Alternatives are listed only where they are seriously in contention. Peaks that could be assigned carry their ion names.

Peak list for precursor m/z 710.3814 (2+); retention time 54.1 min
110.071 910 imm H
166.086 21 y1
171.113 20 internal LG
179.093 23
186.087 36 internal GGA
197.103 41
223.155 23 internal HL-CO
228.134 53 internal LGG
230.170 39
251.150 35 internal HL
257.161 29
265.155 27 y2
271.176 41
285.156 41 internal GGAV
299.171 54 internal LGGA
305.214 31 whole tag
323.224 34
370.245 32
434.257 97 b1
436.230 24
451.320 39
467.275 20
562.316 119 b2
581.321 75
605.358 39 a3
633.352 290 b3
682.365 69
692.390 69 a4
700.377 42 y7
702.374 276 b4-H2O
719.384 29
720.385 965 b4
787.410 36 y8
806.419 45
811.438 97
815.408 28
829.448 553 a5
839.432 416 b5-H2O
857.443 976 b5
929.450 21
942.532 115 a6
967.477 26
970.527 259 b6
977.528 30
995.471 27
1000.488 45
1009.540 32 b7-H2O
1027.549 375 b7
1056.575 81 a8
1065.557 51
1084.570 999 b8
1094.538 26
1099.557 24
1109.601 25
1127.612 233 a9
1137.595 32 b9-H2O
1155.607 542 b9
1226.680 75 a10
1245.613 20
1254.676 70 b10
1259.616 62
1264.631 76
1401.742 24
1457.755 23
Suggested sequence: [+304.2071]-EQASHLGGAVF
Probability: 0.99
Modified residues: a TMTpro tag on the N-terminus; Molecular formula: C57[13C]7H99N15[15N]2O19; Backbone bonds with an ion: 10 of 10; Taxon: Rattus norvegicus

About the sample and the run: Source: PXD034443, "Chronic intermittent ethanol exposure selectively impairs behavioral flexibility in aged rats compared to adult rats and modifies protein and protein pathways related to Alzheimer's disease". organism=Rattus norvegicus. The sample: material: hippocampus; time: young adult (8 weeks old at start); tmt mix: ethanol gavage and water gavage rats; fraction: 19. Enzymatic digestion was performed using trypsin. The instrument in this experiment was Q Exactive HF.